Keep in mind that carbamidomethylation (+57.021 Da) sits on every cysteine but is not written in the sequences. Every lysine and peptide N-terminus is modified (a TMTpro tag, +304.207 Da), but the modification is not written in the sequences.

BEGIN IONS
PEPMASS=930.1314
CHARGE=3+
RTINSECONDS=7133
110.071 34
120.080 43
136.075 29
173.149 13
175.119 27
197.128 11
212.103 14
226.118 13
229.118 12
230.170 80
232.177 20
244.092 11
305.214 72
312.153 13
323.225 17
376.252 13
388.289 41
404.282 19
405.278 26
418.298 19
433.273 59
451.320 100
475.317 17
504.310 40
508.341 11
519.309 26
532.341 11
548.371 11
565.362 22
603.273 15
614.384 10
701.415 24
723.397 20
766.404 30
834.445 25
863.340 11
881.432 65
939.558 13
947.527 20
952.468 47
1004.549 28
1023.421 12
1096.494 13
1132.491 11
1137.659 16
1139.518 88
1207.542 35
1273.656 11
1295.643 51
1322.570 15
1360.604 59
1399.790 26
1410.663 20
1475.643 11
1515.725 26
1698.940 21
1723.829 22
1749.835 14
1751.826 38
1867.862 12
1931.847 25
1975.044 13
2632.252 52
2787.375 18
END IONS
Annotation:
451.320,y1
614.384,y2
701.415,y3
1273.656,y8
1410.663,y9
1723.829,y12
433.273,b1
504.310,b2
766.404,b4
881.432,b5
952.468,b6
1515.725,b11
405.278,a1
120.080,imm. F
136.075,imm. Y
305.214,whole tag
Leading candidate: QAFDDAIAELDTLNEDSYK with a sodium ion in place of a proton (+21.982 Da); the site is not settled, 0.90
Neutral mass: 2787.372 Da

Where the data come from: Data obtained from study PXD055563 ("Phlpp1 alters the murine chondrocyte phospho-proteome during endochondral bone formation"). Sample organism: Mus musculus. Experimental condition: material: chondrocytes; extract: total protein (unenriched); fraction: 05. For digestion, trypsin was used. The instrument was Orbitrap Fusion Lumos.